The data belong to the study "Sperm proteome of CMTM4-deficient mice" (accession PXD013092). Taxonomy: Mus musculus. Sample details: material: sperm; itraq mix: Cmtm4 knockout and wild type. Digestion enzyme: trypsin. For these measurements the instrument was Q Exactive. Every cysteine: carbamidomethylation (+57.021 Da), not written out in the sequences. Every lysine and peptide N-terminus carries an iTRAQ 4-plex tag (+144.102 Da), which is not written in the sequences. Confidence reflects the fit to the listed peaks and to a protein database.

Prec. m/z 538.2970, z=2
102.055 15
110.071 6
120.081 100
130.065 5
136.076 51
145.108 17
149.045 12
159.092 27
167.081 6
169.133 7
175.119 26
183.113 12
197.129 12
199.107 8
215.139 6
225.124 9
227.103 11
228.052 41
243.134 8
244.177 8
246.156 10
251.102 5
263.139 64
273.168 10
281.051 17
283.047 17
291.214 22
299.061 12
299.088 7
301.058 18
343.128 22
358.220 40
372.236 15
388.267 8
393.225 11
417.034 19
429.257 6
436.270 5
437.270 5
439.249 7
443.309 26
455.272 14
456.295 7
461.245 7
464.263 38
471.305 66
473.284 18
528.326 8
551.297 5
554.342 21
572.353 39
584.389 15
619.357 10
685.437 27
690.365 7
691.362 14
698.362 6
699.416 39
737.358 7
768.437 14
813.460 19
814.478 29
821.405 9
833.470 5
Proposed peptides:
- VNILDNPF	0.99
PTMs: only the fixed ones | Chemical formula: C47[13C]3H78N11[15N]O14 | Precursor error: -3.4 ppm | Intensity explained: 34% | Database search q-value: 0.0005 | Precursor neutral mass: 1074.579 Da | Residues whose order the peaks leave open: P7-F8
Assignments:
102.055 15 unknown
110.071 6 unknown
120.081 100 immonium F
130.065 5 unknown
136.076 51 unknown
145.108 17 tag ion
149.045 12 unknown
159.092 27 unknown
167.081 6 unknown
169.133 7 unknown
175.119 26 unknown
183.113 12 unknown
197.129 12 unknown
199.107 8 unknown
215.139 6 unknown
225.124 9 unknown
227.103 11 unknown
228.052 41 unknown
243.134 8 unknown
244.177 8 b1+
246.156 10 unknown
251.102 5 unknown
263.139 64 y2+
273.168 10 unknown
281.051 17 unknown
283.047 17 unknown
291.214 22 unknown
299.061 12 unknown
299.088 7 unknown
301.058 18 unknown
343.128 22 unknown
358.220 40 b2+
372.236 15 unknown
388.267 8 unknown
393.225 11 unknown
417.034 19 unknown
429.257 6 unknown
436.270 5 unknown
437.270 5 unknown
439.249 7 unknown
443.309 26 a3+
455.272 14 unknown
456.295 7 unknown
461.245 7 unknown
464.263 38 unknown
471.305 66 b3+
473.284 18 unknown
528.326 8 unknown
551.297 5 unknown
554.342 21 unknown
572.353 39 unknown
584.389 15 b4+
619.357 10 unknown
685.437 27 unknown
690.365 7 unknown
691.362 14 unknown
698.362 6 unknown
699.416 39 b5+
737.358 7 unknown
768.437 14 unknown
813.460 19 b6+
814.478 29 unknown
821.405 9 unknown
833.470 5 unknown